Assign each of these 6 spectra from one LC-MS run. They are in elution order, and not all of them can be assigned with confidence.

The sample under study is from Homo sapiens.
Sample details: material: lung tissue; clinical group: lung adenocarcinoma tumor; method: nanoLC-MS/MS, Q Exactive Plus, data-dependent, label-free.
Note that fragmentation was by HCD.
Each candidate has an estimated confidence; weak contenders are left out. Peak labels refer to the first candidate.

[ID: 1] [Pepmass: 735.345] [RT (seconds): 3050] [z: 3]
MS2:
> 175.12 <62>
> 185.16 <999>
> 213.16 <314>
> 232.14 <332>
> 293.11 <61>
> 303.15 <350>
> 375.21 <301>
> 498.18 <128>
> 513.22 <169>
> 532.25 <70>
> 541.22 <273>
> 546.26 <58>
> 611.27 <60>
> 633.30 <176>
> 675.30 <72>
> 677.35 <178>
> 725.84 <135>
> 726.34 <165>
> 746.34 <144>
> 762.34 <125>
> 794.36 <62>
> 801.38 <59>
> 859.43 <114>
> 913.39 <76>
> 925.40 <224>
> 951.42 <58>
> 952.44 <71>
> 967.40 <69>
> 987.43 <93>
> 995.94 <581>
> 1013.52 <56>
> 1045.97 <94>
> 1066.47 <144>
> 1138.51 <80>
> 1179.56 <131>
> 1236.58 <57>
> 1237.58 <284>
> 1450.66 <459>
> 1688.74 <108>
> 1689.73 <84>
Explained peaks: 303.15 (y2 +HF), 532.25 (y4 +TQ), 633.30 (y5 +T), 762.34 (y6 +E), 925.40 (y7 +Y), 1138.51 (y10 +GGV), 1450.66 (y14), 794.36 (y15²⁺ +H), 995.94 (y19²⁺), 213.16 (b2 +LV), 1179.56 (b13), 987.43 (y19-NH3²⁺), 185.16 (a2), 293.11 (int. YE)
Call: LVSGMQHPGSAGGVYETTQHF picked at isotope +1
Match confidence: 90%
Next best: n/a
Neutral mass: 2203.013 Da (M+1 peak)

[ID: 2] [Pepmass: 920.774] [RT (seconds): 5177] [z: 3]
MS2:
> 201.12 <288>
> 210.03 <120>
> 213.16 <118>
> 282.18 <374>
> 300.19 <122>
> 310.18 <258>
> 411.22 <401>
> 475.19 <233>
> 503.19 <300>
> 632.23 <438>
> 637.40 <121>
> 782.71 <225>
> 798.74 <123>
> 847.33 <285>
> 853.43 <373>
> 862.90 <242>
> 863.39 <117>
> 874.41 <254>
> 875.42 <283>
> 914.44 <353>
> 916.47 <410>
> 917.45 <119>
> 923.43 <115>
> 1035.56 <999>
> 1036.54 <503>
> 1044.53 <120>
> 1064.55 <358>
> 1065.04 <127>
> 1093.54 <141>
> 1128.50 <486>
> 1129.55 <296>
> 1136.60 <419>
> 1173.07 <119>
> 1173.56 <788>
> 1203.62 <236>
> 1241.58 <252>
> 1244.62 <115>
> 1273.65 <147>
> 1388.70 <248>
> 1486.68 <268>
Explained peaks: 310.18 (y2 +YK), 411.22 (y3 +T), 637.40 (y5 +IL), 1035.56 (y8 +PWD), 1136.60 (y9 +T), 1273.65 (y10 +H), 1064.55 (y19²⁺), 798.74 (y21³⁺ +HE), 503.19 (b4), 632.23 (b5 +E), 847.33 (b8 +GSA), 1128.50 (b11 +PAL), 1241.58 (b12 +I), 1486.68 (b14 +MN), 862.90 (b16²⁺ +HT), 475.19 (a4), 914.44 (precursor-H2O³⁺), 282.18 (int. PAL)
Call: SDYHEGSAPALIMNHTPWDILTYK picked at isotope +1
Match confidence: 50%
Next best: SDYHEGSAPALIMN[Deamidated]HTPWDILTYK (40%)
The 1 Da shift has two readings: isotope or deamidation.
Neutral mass: 2759.300 Da (M+1 peak)

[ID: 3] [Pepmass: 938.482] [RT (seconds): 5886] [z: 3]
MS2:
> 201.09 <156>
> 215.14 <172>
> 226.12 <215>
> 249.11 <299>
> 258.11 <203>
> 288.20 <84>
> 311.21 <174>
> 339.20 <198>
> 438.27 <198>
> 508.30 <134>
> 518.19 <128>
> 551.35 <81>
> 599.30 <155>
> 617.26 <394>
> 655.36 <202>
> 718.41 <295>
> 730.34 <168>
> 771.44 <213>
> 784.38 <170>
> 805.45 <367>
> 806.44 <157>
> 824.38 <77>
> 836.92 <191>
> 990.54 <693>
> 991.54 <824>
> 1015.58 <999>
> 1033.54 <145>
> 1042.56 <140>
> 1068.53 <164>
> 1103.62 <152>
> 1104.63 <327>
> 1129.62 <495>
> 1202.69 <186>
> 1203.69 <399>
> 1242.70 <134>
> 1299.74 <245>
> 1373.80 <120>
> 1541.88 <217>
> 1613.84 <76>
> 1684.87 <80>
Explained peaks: 288.20 (y2 +LR), 718.41 (y6), 805.45 (y7 +S), 1015.58 (y9 +PI), 508.30 (y9²⁺), 1129.62 (y10 +N), 1242.70 (y11 +L), 1299.74 (y12 +G), 1613.84 (y15 +ENA), 1684.87 (y16 +A), 258.11 (b3 +ADA), 518.19 (b5 +ME), 617.26 (b6 +V), 730.34 (b7 +I), 1033.54 (y20-NH3²⁺), 201.09 (int. AE), 215.14 (int. TL), 438.27 (int. LNPI), 599.30 (int. PSTLAE)
Call: ADAMEVIPSTLAENAGLNPISTVTELR picked at isotope +1
Match confidence: 85%
Next best: n/a
Neutral mass: 2812.424 Da (M+1 peak)

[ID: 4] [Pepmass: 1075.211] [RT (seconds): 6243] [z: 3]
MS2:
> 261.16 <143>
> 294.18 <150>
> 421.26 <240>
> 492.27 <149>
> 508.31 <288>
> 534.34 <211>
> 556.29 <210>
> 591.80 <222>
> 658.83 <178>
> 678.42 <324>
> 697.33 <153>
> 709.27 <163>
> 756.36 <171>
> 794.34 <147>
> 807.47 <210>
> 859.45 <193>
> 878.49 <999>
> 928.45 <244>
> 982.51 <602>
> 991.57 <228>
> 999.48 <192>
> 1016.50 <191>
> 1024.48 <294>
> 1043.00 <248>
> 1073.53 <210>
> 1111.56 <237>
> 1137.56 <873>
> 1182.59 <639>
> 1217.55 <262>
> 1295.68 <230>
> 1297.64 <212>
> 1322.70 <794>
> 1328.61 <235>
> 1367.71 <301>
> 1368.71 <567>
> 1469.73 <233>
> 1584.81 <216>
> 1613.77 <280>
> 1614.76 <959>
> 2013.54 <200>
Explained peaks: 508.31 (y4), 678.42 (y6 +GI), 807.47 (y7 +E), 878.49 (y8 +A), 991.57 (y9 +I), 1322.70 (y12 +DDT), 1469.73 (y13 +F), 1111.56 (b11), 556.29 (b11²⁺), 1182.59 (b12 +A), 591.80 (b12²⁺), 1295.68 (b13 +L), 999.48 (b19-H2O²⁺)
Call: AEPEADKGTVLALTENNFDDTIAEGITFIK picked at isotope +1
Match confidence: 85%
Next best: n/a
Neutral mass: 3222.611 Da (M+1 peak)

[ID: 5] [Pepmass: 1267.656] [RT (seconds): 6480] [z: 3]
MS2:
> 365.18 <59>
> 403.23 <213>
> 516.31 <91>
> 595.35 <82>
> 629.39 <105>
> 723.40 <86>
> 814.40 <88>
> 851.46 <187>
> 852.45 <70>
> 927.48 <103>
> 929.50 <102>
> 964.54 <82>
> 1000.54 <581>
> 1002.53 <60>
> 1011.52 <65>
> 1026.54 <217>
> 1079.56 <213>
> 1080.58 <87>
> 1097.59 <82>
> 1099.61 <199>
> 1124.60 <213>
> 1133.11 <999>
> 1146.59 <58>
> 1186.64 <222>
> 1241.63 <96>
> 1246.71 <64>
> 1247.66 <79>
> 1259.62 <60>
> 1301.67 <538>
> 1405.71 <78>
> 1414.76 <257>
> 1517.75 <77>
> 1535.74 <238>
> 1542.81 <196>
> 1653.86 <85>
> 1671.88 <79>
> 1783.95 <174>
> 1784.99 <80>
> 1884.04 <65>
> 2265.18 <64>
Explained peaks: 403.23 (y4), 516.31 (y5 +I), 629.39 (y6 +I), 929.50 (y9 +NAD), 1000.54 (y10 +A), 1099.61 (y11 +V), 1186.64 (y12 +S), 1301.67 (y13 +D), 1414.76 (y14 +I), 1542.81 (y15 +Q), 1783.95 (y17 +LQ), 2265.18 (y22), 1133.11 (y22²⁺), 814.40 (b8), 927.48 (b9 +L), 1026.54 (b10 +V), 1097.59 (b11 +A), 1241.63 (b13 +GS), 1535.74 (b15 +YM), 1653.86 (y16-NH3), 1124.60 (y22-NH3²⁺), 1079.56 (b11-H2O), 1517.75 (b15-H2O), 595.35 (int. PPSTVL)
Call: LEEVGSQALVAGSYMPPSTVLQQIDSVANADIINAAK picked at isotope +1
Match confidence: 90%
Next best: n/a
Neutral mass: 3799.946 Da (M+1 peak)

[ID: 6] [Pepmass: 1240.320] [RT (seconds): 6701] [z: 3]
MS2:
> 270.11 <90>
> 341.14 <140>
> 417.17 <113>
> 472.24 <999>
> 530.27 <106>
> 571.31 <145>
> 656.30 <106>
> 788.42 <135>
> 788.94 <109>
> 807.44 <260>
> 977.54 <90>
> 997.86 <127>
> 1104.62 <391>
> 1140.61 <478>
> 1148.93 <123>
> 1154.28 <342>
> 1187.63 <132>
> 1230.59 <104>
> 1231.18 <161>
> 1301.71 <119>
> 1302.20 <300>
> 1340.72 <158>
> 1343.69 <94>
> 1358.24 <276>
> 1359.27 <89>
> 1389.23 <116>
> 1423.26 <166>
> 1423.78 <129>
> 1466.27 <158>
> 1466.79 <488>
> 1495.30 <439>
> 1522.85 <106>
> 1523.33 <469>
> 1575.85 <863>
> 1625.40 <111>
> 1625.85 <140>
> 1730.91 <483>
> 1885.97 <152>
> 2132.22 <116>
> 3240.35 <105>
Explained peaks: 472.24 (y4), 571.31 (y5 +V), 807.44 (y7 +HV), 977.54 (y9 +AV), 1575.85 (y14), 788.42 (y14²⁺), 1301.71 (y24²⁺), 1358.24 (y25²⁺ +L), 1466.27 (y27²⁺ +SE), 1522.85 (y28²⁺ +L), 1730.91 (y32²⁺), 1154.28 (y32³⁺), 656.30 (b7-H2O), 270.11 (int. PDG), 341.14 (int. PDQ), 1302.20 (y24²⁺ iso1)
Call: ASVPDGFLSELTQQLAQATGKPPQYIAVHVVPDQL picked at isotope +1
Match confidence: 85%
Next best: n/a
Neutral mass: 3717.938 Da (M+1 peak)